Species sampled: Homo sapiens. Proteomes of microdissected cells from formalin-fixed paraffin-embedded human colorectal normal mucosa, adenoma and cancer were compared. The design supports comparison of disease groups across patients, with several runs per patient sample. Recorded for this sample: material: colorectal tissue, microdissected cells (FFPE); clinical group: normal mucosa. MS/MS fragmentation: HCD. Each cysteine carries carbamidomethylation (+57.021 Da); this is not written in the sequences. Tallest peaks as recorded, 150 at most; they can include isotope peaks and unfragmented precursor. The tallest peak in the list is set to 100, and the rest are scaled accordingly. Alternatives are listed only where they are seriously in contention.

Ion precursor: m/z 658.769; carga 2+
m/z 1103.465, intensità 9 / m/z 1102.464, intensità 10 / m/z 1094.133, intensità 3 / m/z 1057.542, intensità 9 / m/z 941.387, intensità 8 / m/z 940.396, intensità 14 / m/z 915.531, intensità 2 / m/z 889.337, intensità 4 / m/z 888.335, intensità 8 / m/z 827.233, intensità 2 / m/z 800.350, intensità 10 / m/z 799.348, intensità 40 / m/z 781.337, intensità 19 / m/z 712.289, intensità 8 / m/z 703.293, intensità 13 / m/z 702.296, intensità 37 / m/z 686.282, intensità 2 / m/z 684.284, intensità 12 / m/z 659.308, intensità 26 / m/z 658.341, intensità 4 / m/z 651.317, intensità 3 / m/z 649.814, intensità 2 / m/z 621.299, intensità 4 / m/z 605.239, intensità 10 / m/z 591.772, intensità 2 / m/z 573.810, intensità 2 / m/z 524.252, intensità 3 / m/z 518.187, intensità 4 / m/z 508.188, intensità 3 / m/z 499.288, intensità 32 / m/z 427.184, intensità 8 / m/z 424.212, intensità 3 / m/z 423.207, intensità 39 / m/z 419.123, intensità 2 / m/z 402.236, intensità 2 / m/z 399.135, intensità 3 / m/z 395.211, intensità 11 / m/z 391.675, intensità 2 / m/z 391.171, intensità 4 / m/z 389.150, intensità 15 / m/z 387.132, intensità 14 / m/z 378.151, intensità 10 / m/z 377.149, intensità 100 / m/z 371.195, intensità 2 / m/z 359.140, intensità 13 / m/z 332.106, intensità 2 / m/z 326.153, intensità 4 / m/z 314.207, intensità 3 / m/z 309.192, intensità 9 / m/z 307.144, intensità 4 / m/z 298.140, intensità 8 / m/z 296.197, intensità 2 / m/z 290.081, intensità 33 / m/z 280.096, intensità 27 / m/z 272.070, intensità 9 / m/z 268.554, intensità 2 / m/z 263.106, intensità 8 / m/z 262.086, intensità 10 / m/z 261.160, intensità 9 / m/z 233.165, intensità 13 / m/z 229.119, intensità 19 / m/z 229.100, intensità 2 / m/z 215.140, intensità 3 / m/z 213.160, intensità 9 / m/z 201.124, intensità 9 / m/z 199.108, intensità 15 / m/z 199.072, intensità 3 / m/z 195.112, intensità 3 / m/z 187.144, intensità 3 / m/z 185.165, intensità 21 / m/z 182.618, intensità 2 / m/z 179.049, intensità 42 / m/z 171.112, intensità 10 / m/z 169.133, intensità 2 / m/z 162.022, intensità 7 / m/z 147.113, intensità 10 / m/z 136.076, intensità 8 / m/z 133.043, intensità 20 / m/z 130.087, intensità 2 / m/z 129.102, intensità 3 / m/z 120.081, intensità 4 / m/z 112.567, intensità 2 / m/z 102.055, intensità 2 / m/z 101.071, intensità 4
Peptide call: VECEPPPMPTC (confidence 0.99)
Monoisotopic mass: 1315.5247 Da; Protein match: Mucin-2 (MUC2, Q02817); Taxon: Homo sapiens; Residues the ladder does not order: V1-E2
Assigned peaks: 377.149 [y3], 179.049 [y1], 799.348 [y7], 423.207 [int PPPM], 702.296 [y6], 290.081 [int EC], 280.096 [y2], 133.043 [immonium C(cam)], 229.119 [b2], 781.337 [y7-H2O], 389.150 [b3], 199.108 [int PT], 387.132 [int CEP], 940.396 [b8], 359.140 [y3-H2O], 703.293 [y6 M+1], 684.284 [y6-H2O], 378.151 [y3 M+1], 262.086 [y2-H2O], 800.350 [y7 M+1], 171.112 [int PT-CO], 605.239 [y5], 201.124 [a2], 272.070 [int EC-H2O], 712.289 [b6], 326.153 [int PPM], 518.187 [b4], 195.112 [int PP], 524.252 [int PPMPT], 424.212 [int PPPM M+1], 508.188 [y4], 102.055 [immonium E], 419.123 [int ECE], 229.100 [int PM]